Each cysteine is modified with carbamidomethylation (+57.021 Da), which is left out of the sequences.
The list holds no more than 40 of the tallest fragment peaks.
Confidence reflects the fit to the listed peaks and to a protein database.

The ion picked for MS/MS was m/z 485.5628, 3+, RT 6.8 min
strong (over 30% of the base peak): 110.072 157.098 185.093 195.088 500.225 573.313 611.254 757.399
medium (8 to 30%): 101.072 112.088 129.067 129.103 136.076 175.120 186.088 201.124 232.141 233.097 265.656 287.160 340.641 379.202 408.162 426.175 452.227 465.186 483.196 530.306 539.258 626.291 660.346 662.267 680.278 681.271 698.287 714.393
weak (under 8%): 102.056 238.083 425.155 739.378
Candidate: HGSGSGQSPSPSR(cit)GR
Estimated confidence: strong, 90%
Runners-up: none close
Mods: citrullination on R13
Molecular formula: C56H91N23O23
Calculated monoisotopic mass: 1453.6658 Da
Precursor error: +0.5 ppm
Explained intensity: 71%
Backbone bonds with an ion: 9 of 14
Organism: Homo sapiens
Residues the ladder does not order: H1-G2, S3-S5, P11-R13
Annotation: Imm-H = 110.072 | y5 = 573.313 | b7 = 611.254 | internal SP-CO = 157.098 | internal SP = 185.093 | y7 = 757.399 | b2 = 195.088 | b6 = 483.196 | b8 = 698.287 | Imm-Q = 101.072 | y1 = 175.120 | y6 = 660.346 | b5-H2O = 408.162 | b5 = 426.175 | b8-H2O = 680.278 | internal GQ = 186.088 | y5++ = 287.160 | y2 = 232.141 | b6-H2O = 465.186 | b8-H2O++ = 340.641 | y7++ = 379.202 | Imm-R-NH3 = 112.088 | b6-H2O++ = 233.097

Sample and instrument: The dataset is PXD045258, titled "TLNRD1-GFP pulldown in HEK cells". Sample source (organism): Homo sapiens. Conditions of this sample: strain: HEK293T; material: cell lysate; genotype: transient expression of GFP-TLNRD1; treatment: GFP-TLNRD1 bait; medium: DMEM with 10% fetal bovine serum; extract: GFP-Trap pulldown. Digestion enzyme: trypsin. The fragmentation method was HCD, and the measurements were made on Orbitrap Fusion Lumos.